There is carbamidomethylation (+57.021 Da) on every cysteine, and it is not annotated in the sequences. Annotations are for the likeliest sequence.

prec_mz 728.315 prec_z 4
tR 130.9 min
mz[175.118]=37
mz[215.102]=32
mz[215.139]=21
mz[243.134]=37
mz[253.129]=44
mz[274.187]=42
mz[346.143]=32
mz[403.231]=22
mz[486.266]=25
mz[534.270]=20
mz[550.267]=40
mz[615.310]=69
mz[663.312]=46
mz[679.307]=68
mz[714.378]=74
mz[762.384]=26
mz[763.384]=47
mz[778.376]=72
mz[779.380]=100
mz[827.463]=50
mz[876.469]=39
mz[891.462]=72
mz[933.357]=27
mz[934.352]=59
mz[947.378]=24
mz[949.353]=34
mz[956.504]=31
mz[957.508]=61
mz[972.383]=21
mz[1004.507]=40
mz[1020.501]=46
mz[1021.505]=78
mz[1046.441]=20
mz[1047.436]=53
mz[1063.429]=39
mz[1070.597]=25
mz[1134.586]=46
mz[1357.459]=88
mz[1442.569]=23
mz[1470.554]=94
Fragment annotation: 253.13 is y_2+; 1357.46 is b_11+; 1470.55 is b_12+; 972.38 is b_16++; 934.35 is b_8-H2O+
Suggested sequence: NHGDFHEDCMNIIMNDLIELMDPH (prob. 30%)
Observed mass: 2909.231 Da

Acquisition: Sample from Staphylococcus aureus. Peptides were produced with trypsin as the protease. The experiment used Orbitrap Fusion Lumos as its mass spectrometer.